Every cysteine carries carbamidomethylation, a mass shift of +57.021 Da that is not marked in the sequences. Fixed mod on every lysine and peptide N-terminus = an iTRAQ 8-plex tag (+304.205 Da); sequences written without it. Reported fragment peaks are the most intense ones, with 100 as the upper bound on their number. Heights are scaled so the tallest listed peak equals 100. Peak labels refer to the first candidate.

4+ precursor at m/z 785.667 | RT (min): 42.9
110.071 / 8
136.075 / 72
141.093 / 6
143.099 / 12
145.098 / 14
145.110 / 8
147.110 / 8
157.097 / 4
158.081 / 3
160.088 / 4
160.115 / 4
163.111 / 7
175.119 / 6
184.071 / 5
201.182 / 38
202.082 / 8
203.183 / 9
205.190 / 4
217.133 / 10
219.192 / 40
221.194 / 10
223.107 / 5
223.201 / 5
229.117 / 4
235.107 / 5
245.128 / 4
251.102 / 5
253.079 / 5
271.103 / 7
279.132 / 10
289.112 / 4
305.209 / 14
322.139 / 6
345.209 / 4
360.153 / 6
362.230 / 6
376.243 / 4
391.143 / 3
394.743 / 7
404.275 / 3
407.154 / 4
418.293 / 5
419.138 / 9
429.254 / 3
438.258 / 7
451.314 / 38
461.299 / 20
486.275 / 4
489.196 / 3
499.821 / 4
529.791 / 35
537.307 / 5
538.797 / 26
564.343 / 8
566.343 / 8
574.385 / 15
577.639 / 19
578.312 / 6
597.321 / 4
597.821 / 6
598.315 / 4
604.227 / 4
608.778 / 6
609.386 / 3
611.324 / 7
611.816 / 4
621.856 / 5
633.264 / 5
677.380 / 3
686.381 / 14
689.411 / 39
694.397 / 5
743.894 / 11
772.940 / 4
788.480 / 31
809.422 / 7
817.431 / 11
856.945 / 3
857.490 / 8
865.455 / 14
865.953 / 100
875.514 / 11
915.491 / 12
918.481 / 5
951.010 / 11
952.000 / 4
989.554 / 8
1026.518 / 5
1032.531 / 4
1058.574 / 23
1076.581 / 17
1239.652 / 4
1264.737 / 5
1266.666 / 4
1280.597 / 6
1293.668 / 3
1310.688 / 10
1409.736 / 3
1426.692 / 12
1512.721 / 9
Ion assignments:
136.075	immonium Y
184.071	internal SN-H2O
202.082	internal SN
217.133	internal PF-CO
223.107	internal SY-CO
229.117	internal LD
235.107	internal YA
245.128	internal PF
251.102	internal SY
271.103	internal SNS-H2O
289.112	internal SNS
305.209	whole tag
322.139	internal SYA
360.153	internal PFD
362.230	b1
451.314	y1
461.299	b2
489.196	internal PFDE
499.821	y3 2+
564.343	y4 2+
566.343	y2
574.385	b3
577.639	y9 3+
604.227	internal PFDED
621.856	y5 2+
677.380	y6-H2O 2+
686.381	y6 2+
689.411	b4
743.894	y7 2+
788.480	b5
817.431	y8 2+
856.945	y9-H2O 2+
857.490	b6-H2O
865.953	y9 2+
875.514	b6
915.491	y10 2+
951.010	y11 2+
989.554	b7
1032.531	y12 2+
1058.574	b8-H2O
1076.581	b8
1239.652	b9
1293.668	b10-NH3
1310.688	b10
1409.736	b11
Best match: GVLDVSNSYAVPFDEDEKDK
Assignment confidence: 99%
Could also be: nothing close
Mods: only the fixed ones
Elemental formula: C118[13C]21H219N32[15N]3O46
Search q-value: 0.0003
Protein match: 26S proteasome non-ATPase regulatory subunit 7 (C7M84_022601, A0A423U670)
Residues: 49-68

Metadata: Sample from Penaeus vannamei. Experimental condition: material: hepatopancreas; treatment: white spot syndrome virus infection; time: 12 h post infection. The enzyme used for digestion was trypsin. For these measurements the instrument was Q Exactive HF.